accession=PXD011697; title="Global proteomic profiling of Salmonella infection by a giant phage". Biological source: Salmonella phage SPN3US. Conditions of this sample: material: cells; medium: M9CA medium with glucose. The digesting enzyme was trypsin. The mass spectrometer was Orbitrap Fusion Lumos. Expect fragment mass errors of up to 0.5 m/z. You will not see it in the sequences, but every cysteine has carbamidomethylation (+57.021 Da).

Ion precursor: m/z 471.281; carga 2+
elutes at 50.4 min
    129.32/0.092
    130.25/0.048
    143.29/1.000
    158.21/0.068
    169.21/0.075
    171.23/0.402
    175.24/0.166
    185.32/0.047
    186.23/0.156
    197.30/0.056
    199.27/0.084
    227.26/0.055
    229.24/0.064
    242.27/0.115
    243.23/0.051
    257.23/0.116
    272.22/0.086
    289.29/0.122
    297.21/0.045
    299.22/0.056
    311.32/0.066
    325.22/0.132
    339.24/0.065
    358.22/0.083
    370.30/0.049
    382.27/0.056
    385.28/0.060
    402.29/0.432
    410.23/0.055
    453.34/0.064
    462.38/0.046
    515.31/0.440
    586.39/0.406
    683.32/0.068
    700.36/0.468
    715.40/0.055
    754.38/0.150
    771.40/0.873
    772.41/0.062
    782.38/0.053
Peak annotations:
m/z 175.24: y1 +R
m/z 289.29: y2 +N
m/z 402.29: y3 +L
m/z 515.31: y4 +L
m/z 586.39: y5 +A
m/z 700.36: y6 +N
m/z 771.40: y7 +A
m/z 171.23: b2 +GI
m/z 242.27: b3 +A
m/z 158.21: y1-NH3
m/z 272.22: y2-NH3
m/z 385.28: y3-NH3
m/z 683.32: y6-NH3
m/z 754.38: y7-NH3
m/z 339.24: b4-NH3
m/z 410.23: b5-NH3
m/z 143.29: a2
m/z 462.38: precursor-H2O++
m/z 772.41: y7 isotope
Likeliest peptide: GIANALLNR 0.99
PTMs: none; Molecular formula: C40H72N14O12; Theoretical neutral mass: 940.5454 Da; Share of listed intensity explained: 77%; Neutral mass: 940.547 Da; Residues whose order the peaks leave open: G1-I2